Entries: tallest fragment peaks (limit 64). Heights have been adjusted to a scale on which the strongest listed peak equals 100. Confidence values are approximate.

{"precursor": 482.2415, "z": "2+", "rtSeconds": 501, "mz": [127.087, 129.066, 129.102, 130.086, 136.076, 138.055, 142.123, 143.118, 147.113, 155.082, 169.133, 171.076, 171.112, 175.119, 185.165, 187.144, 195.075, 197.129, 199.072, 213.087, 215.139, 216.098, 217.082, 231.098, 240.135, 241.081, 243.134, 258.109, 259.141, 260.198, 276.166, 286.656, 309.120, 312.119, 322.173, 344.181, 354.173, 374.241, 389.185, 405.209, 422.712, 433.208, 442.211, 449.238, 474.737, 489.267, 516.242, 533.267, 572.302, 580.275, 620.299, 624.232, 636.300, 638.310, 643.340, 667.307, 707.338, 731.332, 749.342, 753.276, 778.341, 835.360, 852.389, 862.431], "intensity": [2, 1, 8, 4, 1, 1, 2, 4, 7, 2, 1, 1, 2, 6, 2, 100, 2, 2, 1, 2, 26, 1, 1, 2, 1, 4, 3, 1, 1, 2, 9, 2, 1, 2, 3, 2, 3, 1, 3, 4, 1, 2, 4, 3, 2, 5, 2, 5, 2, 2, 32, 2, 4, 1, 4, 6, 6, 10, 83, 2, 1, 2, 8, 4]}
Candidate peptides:
  TLESQETR 99%
Chemical formula: C38H66N12O17 | Theoretical neutral mass: 962.4669 Da | Matched intensity: 72% | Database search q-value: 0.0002 | Neutral mass: 962.468 Da
Annotation: y1 +R = 175.119; y2 +T = 276.166; y3 +E = 405.209; y4 +Q = 533.267; y5 +S = 620.299; y6 +E = 749.342; y7 +L = 862.431; b2 +TL = 215.139; b3 +E = 344.181; y2-NH3 = 259.141; y4-NH3 = 516.242; y6-H2O = 731.332; y7-H2O(2+) = 422.712; b2-H2O = 197.129; a2 = 187.144; int ES-H2O = 199.072; int ET-H2O = 213.087; int SQ = 216.098; int ES = 217.082; int ET = 231.098; int LE = 243.134; int QE = 258.109

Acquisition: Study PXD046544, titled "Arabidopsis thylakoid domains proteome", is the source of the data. Sample source (organism): Arabidopsis thaliana. Recorded for this sample: strain: Col-0; genotype: wild type; material: thylakoid stroma lamellae fraction. Protease for the digest: trypsin. Acquisition: HCD on Q Exactive.